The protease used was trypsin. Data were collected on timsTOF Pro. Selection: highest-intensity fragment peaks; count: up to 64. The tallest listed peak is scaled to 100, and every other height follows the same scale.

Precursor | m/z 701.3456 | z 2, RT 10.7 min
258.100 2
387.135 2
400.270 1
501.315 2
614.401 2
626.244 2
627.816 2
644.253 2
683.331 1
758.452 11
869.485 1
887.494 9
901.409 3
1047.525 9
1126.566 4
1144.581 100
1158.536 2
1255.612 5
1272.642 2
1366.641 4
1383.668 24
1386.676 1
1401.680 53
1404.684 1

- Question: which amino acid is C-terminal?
  Lysine (K)

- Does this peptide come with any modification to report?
  Yes, the peptide has carbamidomethylation on C4.

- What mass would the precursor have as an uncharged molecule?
  The calculation (m/z − 1.00728) × 2 returns 1400.677 Da.

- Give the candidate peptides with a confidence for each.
  * EQPC(cam)EGSLTRPK (confidence 99%)

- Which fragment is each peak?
  400.270 y3, 501.315 y4, 614.401 y5, 758.452 y7, 887.494 y8, 1047.525 y9, 1144.581 y10, 1272.642 y11, 1158.536 b10, 869.485 y8-H2O, 1126.566 y10-H2O, 1255.612 y11-NH3, 627.816 y11-H2O²⁺, 1401.680 precursor, 387.135 int PC(cam)E

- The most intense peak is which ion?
  What appears at m/z 1144.581 is y10, namely the last 10 residues (PCEGSLTRPK), charge 1+.

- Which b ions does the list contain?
  b10.

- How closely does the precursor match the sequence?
  theoretical_mz=701.3432; error=+3.4 ppm.

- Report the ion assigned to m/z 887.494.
  It is y8 at m/z 887.494: the last 8 residues (EGSLTRPK), charge 1+.